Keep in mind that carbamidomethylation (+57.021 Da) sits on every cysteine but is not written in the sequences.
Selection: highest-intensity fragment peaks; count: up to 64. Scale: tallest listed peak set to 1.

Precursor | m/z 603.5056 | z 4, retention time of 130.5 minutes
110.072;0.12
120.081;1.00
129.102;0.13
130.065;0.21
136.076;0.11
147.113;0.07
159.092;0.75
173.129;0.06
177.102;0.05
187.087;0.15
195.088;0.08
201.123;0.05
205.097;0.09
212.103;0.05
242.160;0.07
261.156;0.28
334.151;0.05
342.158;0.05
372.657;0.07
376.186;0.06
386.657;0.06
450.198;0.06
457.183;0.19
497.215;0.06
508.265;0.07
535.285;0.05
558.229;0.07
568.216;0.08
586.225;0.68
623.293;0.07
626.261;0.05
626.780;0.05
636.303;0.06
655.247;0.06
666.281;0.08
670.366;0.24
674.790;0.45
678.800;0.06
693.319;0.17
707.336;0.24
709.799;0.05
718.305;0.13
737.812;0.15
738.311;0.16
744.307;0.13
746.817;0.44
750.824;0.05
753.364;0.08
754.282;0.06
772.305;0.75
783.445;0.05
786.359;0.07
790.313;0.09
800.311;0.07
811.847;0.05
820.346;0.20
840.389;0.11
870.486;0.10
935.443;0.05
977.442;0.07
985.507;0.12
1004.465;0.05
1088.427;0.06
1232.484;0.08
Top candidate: HGFDEWFGSPNCHFGPYDNK
Assignment confidence: very strong
Explained intensity: 74% | Protein: N-acetylgalactosamine-6-sulfatase (GALNS, P34059) | Location: 154-173 | Taxon: Homo sapiens | Residues the ladder does not order: H1-G2, N11-C12, P16-Y17
Peak assignments:
110.072  imm(H)
120.081  imm(F)
129.102  y1-H2O
136.076  imm(Y)
147.113  y1
159.092  imm(W)
177.102  internal GF-CO
195.088  b2
205.097  internal GF
212.103  internal PN
261.156  y2
342.158  b3
376.186  y3
386.657  b6(2+)
450.198  y11(3+)
457.183  b4
558.229  a5
568.216  b5-H2O
586.225  b5
626.261  y10(2+)
636.303  y5
666.281  y11-NH3(2+)
674.790  y11(2+)
693.319  y6
709.799  y12-NH3(2+)
718.305  y12(2+)
737.812  y13-H2O(2+)
738.311  y13-NH3(2+)
744.307  a6
746.817  y13(2+)
772.305  b6
811.847  y14-NH3(2+)
820.346  y14(2+)
840.389  y7
977.442  y8

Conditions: Sample organism: Homo sapiens. Conditions of this sample: material: FFPE prostate tissue; extract: whole cell protein extract; method: super-SILAC spike-in, SAX fractionation, Q Exactive. Proteolysis: trypsin. Peptides were fragmented with HCD.